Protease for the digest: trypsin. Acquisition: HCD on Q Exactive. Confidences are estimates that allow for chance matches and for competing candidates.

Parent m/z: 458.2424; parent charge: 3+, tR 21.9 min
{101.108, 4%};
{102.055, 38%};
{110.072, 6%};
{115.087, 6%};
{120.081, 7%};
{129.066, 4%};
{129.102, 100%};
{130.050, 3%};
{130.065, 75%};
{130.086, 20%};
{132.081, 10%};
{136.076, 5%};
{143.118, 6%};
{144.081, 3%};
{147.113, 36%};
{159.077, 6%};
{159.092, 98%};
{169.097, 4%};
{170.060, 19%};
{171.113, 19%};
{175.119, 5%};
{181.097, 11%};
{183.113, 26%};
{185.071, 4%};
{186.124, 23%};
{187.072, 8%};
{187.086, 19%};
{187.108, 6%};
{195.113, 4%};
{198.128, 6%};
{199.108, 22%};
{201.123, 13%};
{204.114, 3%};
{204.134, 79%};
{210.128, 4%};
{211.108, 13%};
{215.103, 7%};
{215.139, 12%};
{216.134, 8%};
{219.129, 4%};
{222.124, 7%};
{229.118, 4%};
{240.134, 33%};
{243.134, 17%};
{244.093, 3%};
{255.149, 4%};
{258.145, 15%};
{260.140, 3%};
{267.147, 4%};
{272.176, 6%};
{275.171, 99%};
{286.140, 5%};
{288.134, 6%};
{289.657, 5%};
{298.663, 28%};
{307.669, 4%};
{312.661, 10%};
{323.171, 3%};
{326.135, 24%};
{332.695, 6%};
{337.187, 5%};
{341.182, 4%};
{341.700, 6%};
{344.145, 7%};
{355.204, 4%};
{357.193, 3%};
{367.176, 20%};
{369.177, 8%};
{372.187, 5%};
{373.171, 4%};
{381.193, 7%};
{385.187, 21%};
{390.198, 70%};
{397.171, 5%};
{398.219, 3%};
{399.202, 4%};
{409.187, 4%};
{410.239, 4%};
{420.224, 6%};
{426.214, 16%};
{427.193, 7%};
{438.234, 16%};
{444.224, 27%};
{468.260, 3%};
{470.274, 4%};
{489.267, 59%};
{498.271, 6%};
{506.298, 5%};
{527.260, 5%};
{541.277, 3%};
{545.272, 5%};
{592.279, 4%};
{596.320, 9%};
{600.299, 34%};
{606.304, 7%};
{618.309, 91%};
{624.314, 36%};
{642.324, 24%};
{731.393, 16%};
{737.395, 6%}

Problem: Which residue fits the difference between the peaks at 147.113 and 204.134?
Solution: Measured gap 57.021 versus residue mass 57.021: a match to glycine (G).

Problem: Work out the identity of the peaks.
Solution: y1 +K 147.11 | y2 +G 204.13 | y3 +A 275.17 | y4 +D 390.20 | y5 +V 489.27 | y6 +E 618.31 | y7 +I 731.39 | b2 +EK 258.15 | b5 +PTW 642.32 | y1-H2O 129.10 | y1-NH3 130.09 | y2-H2O 186.12 | y2-NH3 187.11 | y4-H2O 372.19 | y4-NH3 373.17 | y6-H2O 600.30 | y7-H2O++ 357.19 | b2-H2O 240.13 | b3-H2O 337.19 | b3-H2O++ 169.10 | b4-H2O 438.23 | b5-H2O 624.31 | b5-H2O++ 312.66 | b6-H2O 737.40 | a1 102.06 | internal AG 129.07 | internal DA-CO 159.08 | internal PT-CO 171.11 | internal PT-H2O 181.10 | internal DA 187.07 | internal PT 199.11 | internal EV-CO 201.12 | internal EV-H2O 211.11 | internal VD 215.10 | internal IE-CO 215.14 | internal EV 229.12 | internal IE 243.13 | internal DAG 244.09 | internal TW-CO 260.14 | internal VDA 286.14 | internal TW 288.13 | internal EVD-H2O 326.14 | internal EVD 344.15 | internal PTW-H2O 367.18 | internal PTW 385.19 | internal PTWI 498.27 | Imm-K 101.11 | Imm-W 159.09

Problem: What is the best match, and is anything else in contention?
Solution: EKPTWIEVDAGK
Reliability: 0.99
Alternative assignments: n/a

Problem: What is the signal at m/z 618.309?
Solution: At m/z 618.309: y6, corresponding to the last 6 residues (EVDAGK), charge 1+.

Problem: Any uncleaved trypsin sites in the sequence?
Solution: Missed cleavages: none.

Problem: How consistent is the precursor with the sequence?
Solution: The mass error is +1.4 ppm, as the calculated m/z is 458.2418.